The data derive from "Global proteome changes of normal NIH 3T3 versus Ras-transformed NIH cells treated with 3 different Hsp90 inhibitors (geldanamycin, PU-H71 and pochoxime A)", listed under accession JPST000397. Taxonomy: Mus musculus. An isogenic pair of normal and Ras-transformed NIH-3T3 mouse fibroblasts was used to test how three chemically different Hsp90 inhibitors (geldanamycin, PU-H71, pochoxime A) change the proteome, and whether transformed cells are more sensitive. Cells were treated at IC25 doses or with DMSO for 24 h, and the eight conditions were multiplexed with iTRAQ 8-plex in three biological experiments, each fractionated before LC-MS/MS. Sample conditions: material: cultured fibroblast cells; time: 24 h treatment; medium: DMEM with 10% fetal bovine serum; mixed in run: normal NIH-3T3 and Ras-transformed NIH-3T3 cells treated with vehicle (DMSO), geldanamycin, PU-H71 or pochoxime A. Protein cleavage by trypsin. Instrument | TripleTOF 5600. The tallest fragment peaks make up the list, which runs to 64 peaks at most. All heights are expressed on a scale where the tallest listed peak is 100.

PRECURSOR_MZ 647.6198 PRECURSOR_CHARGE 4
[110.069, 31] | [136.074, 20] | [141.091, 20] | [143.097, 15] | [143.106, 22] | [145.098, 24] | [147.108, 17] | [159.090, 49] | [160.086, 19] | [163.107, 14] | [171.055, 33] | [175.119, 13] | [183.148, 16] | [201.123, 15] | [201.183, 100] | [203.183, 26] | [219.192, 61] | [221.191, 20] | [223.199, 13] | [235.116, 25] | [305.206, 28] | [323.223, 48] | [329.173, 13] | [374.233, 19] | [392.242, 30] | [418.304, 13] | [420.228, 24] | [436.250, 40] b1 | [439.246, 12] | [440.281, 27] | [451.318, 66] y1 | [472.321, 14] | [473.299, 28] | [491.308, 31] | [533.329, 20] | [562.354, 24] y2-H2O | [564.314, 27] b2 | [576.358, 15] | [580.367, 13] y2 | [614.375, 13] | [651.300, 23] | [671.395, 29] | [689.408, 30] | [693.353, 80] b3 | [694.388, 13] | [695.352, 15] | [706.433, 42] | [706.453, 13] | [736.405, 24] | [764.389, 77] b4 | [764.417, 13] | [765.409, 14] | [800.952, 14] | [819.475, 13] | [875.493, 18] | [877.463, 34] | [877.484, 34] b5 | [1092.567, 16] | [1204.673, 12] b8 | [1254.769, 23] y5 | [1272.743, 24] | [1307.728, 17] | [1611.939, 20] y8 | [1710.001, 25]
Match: (itraq8)-MQEALVDLELEK(itraq8)EK(itraq8), secure, 99%
Elemental formula: C93[13C]21H195N26[15N]3O35S | Monoisotopic mass: 2586.4707 Da | Backbone bonds with an ion: 10 of 13 | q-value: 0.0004 | Precursor neutral mass: 2586.450 Da